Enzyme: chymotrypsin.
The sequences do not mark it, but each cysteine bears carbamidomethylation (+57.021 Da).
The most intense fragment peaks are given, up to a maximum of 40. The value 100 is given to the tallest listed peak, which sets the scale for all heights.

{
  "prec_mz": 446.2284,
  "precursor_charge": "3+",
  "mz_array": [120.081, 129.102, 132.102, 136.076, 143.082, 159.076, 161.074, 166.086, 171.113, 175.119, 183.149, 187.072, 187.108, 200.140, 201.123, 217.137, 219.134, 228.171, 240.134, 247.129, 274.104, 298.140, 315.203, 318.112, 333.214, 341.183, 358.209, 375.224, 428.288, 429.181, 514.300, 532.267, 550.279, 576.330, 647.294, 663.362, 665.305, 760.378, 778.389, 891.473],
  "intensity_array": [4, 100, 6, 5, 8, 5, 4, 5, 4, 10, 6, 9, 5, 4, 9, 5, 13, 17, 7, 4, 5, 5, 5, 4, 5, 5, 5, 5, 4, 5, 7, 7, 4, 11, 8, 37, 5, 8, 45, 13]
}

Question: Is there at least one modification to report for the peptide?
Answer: Negative.

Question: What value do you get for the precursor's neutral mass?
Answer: In daltons, 1335.663, from (m/z − 1.00728) × 3.

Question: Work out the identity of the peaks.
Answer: 132.102 (y1); 200.140 (y3-NH3²⁺); 240.134 (b2-H2O); 298.140 (b3-NH3); 318.112 (int. EGM); 429.181 (b4-NH3); 532.267 (int. SCRK); 576.330 (y4); 663.362 (y5); 760.378 (y6-H2O); 778.389 (y6); 891.473 (y7)

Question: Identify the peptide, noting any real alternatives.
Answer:
1. KEGMIDSCRKL, 0.99

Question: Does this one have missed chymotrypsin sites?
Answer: None.

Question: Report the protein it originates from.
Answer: Pescadillo homolog (lpd-7, Q95Y89), residues 154 to 164.

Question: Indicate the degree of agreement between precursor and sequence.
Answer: Expected m/z 446.2286; deviation -0.4 ppm.

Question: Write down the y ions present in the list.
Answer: y1, y4, y5, y6 and y7.